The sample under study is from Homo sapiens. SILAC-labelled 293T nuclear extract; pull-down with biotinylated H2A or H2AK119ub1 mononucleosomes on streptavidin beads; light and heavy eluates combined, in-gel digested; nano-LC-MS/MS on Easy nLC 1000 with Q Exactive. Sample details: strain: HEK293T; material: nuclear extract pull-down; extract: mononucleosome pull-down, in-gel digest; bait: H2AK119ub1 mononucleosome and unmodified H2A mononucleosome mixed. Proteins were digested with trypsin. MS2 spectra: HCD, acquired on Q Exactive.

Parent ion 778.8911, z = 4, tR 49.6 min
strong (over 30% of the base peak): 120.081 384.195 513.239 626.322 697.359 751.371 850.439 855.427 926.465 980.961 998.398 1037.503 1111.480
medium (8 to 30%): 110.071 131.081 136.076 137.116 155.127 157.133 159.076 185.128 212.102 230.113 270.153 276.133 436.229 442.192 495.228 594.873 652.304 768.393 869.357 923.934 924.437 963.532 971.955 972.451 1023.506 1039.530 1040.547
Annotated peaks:
y1 +K[Label:13C(6)15N(2)] 155.127
y2 +D 270.153
y3 +N 384.195
y4 +E 513.239
y5 +L 626.322
y6 +A 697.359
y7 +A 768.393
y8 +S 855.427
y9 +A 926.465
b4 436.229
b6 +TD 652.304
b7 +V 751.371
b8 +V 850.439
b9 +I 963.532
b17++ 923.934
b18++ +N 980.961
b19++ +I 1037.503
y1-H2O 137.116
y4-H2O 495.228
b18-H2O++ 971.955
b18-NH3++ 972.451
internal-AS-CO 131.081
internal-IA-CO 157.133
internal-AS 159.076
internal-IA 185.128
internal-ASA-H2O 212.102
internal-ASA 230.113
internal-PTEN 442.192
immonium H 110.071
b17++ isotope 924.437
Assignment: LQGHTDVVISTAC[Carbamidomethyl]HPTENIIASAALENDK[Label:13C(6)15N(2)] - 0.99
Modifications: carbamidomethylation on C13 and a heavy SILAC label on K29; Elemental formula: C125[13C]6H214N36[15N]2O47S; Backbone bonds with an ion: 17 of 28; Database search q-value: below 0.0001; From protein: WD repeat-containing protein 5 (WDR5, P61964); Position in protein: 297-325; Precursor neutral mass: 3111.535 Da; Residues whose order the peaks leave open: L1-H4, T5-D6, S10-E17